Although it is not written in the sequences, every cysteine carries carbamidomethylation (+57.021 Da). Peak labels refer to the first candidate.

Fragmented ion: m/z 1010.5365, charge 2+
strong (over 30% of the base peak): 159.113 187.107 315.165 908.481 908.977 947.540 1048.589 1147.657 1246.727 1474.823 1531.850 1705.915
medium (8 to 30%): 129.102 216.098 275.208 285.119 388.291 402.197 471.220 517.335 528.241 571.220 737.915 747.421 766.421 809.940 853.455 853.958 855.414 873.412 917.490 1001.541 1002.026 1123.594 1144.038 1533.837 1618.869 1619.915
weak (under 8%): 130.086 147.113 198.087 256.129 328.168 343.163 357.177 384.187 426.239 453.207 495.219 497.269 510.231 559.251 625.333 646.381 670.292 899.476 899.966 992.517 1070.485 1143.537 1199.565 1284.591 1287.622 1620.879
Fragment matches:
ion	m/z
y1 +K	147.113
y2 +K	275.208
y3 +L	388.291
y4 +E	517.335
y5 +E	646.381
y6 +T	747.421
y8 +SL	947.540
y9 +T	1048.589
y10 +V	1147.657
y11 +V	1246.727
y13 +PM	1474.823
y13++	737.915
y14 +G	1531.850
y14++	766.421
y15 +S	1618.869
y15++	809.940
y16 +S	1705.915
y16++	853.455
y17++ +Q	917.490
b2 +SV	187.107
b3 +Q	315.165
b4 +S	402.197
b9	873.412
y1-H2O	129.102
y1-NH3	130.086
y17-H2O++	908.481
y17-NH3++	908.977
b4-H2O	384.187
b5-H2O	471.220
b6-H2O	528.241
b9-H2O	855.414
b12-NH3	1143.537
a2	159.113
precursor-H2O++	1001.541
precursor-NH3++	1002.026
int. QS-H2O	198.087
int. QS	216.098
int. PMV	328.168
y16++ isotope	853.958
Likeliest peptide: SVQSSGPMVVTSLTEELKK - 99%
Mods: none
Share of listed intensity explained: 84%
Bond coverage: 15 of 18
Source protein: Suppressor of cytokine signaling 6 (SOCS6, O14544)
Residues whose order the peaks leave open: S1-V2, P7-M8, S12-L13

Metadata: Species of origin: Homo sapiens. Peptide fragmentation: HCD.